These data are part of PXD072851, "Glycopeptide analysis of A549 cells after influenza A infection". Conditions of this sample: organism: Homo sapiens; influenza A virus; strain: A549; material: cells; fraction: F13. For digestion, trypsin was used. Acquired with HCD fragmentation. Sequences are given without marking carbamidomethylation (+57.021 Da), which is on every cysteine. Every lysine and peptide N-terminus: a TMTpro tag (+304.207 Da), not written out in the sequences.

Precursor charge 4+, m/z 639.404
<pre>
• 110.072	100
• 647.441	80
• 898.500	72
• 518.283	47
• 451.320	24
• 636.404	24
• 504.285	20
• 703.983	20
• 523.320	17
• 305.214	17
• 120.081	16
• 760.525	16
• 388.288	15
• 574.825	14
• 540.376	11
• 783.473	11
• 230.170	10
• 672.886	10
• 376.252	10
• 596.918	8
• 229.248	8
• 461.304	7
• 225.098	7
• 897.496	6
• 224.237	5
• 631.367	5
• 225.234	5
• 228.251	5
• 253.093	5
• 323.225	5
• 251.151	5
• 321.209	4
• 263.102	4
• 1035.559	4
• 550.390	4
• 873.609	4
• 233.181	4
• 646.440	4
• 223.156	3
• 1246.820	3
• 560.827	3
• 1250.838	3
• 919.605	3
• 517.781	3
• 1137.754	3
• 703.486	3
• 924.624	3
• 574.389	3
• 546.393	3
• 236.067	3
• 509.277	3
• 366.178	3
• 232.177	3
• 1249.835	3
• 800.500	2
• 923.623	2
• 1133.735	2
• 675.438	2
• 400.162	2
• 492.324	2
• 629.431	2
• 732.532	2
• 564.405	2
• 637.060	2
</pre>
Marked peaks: [(451.320, "y1 +K"), (550.390, "y2 +V"), (647.441, "y3 +P"), (540.376, "y4 2+ +K"), (596.918, "y5 2+ +L"), (703.983, "y7 2+ +LT"), (760.525, "y8 2+ +L"), (376.252, "b1 +A"), (523.320, "b2 +F"), (636.404, "b3 +L"), (783.473, "b4 +F"), (898.500, "b5 +D"), (1035.559, "b6 +H"), (518.283, "b6 2+"), (574.825, "b7 2+ +L"), (631.367, "b8 2+ +L"), (629.431, "y3-H2O"), (509.277, "b6-H2O 2+"), (672.886, "b9-H2O 2+"), (223.156, "internal-HL-CO"), (225.098, "internal-DH-CO"), (251.151, "internal-HL"), (253.093, "internal-DH"), (263.102, "internal-FD"), (366.178, "internal-DHL"), (400.162, "internal-FDH"), (546.393, "internal-LK"), (110.072, "imm. H"), (120.081, "imm. F"), (305.214, "whole tag")]
Top candidate: AFLFDHLLTLKPVK [0.99]
Modifications: only the fixed ones; Chemical formula: C105[13C]21H203N21[15N]6O27; Monoisotopic mass: 2553.5868 Da; Explained intensity: 78%; Backbone bonds with an ion: 13 of 13; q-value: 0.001; Source protein: Eukaryotic translation initiation factor 3 subunit M (EIF3M, Q7L2H7); Protein positions: 217-230; Protein's organism: Homo sapiens; Precursor neutral mass: 2553.587 Da; Termini: one end was not made by the enzyme